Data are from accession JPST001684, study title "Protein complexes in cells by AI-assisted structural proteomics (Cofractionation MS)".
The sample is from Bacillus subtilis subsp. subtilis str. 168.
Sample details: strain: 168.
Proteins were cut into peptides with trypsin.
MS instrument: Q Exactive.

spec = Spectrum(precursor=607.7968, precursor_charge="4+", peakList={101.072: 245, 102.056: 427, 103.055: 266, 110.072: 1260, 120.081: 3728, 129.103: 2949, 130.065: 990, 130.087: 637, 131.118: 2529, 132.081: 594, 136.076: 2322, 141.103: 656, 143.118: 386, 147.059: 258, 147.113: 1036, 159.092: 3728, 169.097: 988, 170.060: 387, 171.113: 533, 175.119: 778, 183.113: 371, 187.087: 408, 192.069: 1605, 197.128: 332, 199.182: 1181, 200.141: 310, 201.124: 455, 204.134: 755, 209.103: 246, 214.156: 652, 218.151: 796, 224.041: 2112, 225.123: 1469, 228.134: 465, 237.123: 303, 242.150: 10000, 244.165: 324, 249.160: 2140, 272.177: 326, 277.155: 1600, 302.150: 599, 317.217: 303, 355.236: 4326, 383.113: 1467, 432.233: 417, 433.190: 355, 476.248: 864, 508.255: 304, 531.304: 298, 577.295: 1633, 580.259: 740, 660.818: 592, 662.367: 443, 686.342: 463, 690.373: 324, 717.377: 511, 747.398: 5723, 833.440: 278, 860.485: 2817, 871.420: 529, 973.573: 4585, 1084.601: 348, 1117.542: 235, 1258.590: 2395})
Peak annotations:
147.113 → y(1) +K
218.151 → y(2) +A
662.367 → y(6)
508.255 → y(9) 2+ +SEH
1258.590 → y(12) +GAD
686.342 → y(13) 2+ +L
871.420 → b(7)
129.103 → y(1)-H2O
130.087 → y(1)-NH3
200.141 → y(2)-H2O
201.124 → y(2)-NH3
242.150 → internal LGA
302.150 → internal PGF
433.190 → internal PGFM
580.259 → internal PGFMF
102.056 → immonium E
110.072 → immonium H
120.081 → immonium F
136.076 → immonium Y
159.092 → immonium W
Match: KYPGFMFWLGADSEHGLHHAK
Certainty: probable, 90%
PTMs: none | Mass error: -0.1 ppm | Matched intensity: 41% | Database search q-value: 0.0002 | Organism: Bacillus subtilis | Observed mass: 2427.158 Da | Residues the ladder does not order: K1-F7, G10-D12, S13-H15, G16-H19